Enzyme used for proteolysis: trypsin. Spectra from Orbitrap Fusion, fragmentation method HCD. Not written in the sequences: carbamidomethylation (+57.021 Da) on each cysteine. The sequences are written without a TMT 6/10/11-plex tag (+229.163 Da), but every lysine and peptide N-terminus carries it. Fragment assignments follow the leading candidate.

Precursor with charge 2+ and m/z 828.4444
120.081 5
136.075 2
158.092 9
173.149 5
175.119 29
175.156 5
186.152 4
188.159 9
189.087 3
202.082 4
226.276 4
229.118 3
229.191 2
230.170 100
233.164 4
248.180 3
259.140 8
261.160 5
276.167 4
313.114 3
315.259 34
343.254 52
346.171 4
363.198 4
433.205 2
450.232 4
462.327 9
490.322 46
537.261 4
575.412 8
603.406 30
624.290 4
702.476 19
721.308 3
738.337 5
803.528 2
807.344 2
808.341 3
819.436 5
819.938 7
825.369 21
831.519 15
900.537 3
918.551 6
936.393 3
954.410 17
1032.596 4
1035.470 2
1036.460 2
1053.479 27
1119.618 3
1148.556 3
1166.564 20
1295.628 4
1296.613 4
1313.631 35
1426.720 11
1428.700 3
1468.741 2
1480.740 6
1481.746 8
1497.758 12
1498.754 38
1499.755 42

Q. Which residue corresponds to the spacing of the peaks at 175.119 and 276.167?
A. The gap amounts to 101.048; the matching residue is threonine (T) at residue mass 101.048.

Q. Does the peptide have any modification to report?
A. No, none.

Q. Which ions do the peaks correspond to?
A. 120.081 -> imm(F); 158.092 -> y1-NH3; 175.119 -> y1; 189.087 -> ST internal; 202.082 -> SN internal; 229.118 -> VE internal; 230.170 -> tag ion; 233.164 -> FI-CO internal; 259.140 -> y2-NH3; 261.160 -> FI internal; 276.167 -> y2; 315.259 -> a1; 343.254 -> b1; 346.171 -> y3-NH3; 363.198 -> y3; 433.205 -> y4-NH3; 450.232 -> y4; 462.327 -> a2; 490.322 -> b2; 537.261 -> y5; 575.412 -> a3; 603.406 -> b3; 624.290 -> y6; 702.476 -> b4; 721.308 -> y7-NH3; 738.337 -> y7; 803.528 -> a5; 808.341 -> y8-NH3; 819.436 -> parent-H2O²⁺; 819.938 -> parent-NH3²⁺; 825.369 -> y8; 831.519 -> b5; 900.537 -> b6-H2O; 918.551 -> b6; 936.393 -> y9-H2O; 954.410 -> y9; 1032.596 -> b7; 1035.470 -> y10-H2O; 1036.460 -> y10-NH3; 1053.479 -> y10; 1119.618 -> b8; 1148.556 -> y11-H2O; 1166.564 -> y11; 1295.628 -> y12-H2O; 1296.613 -> y12-NH3; 1313.631 -> y12

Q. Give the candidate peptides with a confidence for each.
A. LFIVESNSSSSTR [99%]